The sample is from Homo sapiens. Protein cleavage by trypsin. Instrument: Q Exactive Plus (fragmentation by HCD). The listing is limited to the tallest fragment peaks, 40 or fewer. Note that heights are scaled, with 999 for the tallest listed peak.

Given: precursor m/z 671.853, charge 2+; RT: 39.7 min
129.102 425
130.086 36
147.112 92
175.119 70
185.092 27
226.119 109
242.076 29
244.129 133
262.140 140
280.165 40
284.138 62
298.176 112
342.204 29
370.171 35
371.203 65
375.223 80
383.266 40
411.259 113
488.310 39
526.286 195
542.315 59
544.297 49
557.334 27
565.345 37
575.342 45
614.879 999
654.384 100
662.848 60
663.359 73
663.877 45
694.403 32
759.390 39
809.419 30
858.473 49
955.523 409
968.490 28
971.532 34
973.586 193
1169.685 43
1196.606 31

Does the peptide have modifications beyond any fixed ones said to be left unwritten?
The answer is no.

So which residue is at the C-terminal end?
Residue: lysine (K).

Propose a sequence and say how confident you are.
#1 GSDKPWPSLLDK	secure

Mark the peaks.
129.102 y1-H2O, 130.086 y1-NH3, 147.112 y1, 242.076 b3-H2O, 244.129 y2-H2O, 262.140 y2, 280.165 internal PSL-H2O, 298.176 internal PSL, 342.204 internal LLD, 370.171 b4-H2O, 375.223 y3, 411.259 internal PSLL, 488.310 y4, 526.286 internal PSLLD, 542.315 y9++, 557.334 y5-H2O, 575.342 y5, 654.384 y6-H2O, 662.848 prec-H2O++, 858.473 y7, 955.523 y8, 968.490 b9, 1196.606 b11

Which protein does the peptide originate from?
NF-kappa-B-activating protein (NKAP, Q8N5F7), residues 109 to 120.